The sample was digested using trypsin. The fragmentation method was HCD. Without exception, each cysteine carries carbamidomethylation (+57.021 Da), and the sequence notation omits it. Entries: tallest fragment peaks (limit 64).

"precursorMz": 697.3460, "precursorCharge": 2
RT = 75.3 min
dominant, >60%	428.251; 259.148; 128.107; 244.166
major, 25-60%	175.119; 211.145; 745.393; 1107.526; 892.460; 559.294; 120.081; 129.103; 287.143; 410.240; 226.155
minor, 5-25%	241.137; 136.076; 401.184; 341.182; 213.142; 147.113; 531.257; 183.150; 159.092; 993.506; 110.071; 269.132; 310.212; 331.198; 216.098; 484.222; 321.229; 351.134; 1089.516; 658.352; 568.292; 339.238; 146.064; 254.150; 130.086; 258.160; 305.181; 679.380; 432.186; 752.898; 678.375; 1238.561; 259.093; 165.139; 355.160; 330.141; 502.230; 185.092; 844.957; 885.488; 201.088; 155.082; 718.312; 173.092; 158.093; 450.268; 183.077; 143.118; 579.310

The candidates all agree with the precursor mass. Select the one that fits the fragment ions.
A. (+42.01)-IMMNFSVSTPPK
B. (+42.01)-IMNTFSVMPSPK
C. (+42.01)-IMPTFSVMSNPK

B: (+42.01)-IMNTFSVMPSPK. Matched b and y ions per candidate: 3 for A, 11 for B and 3 for C.

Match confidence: confident
Fragment ions: 120.081 -> Imm-F | 128.107 -> a1 | 129.103 -> y1-H2O | 130.086 -> y1-NH3 | 147.113 -> y1 | 185.092 -> PS internal | 216.098 -> NT internal | 226.155 -> y2-H2O | 244.166 -> y2 | 259.148 -> a2 | 269.132 -> b2-H2O | 287.143 -> b2 | 331.198 -> y3 | 401.184 -> b3 | 410.240 -> y4-H2O | 428.251 -> y4 | 484.222 -> b4-H2O | 502.230 -> b4 | 559.294 -> y5 | 745.393 -> y7 | 892.460 -> y8 | 993.506 -> y9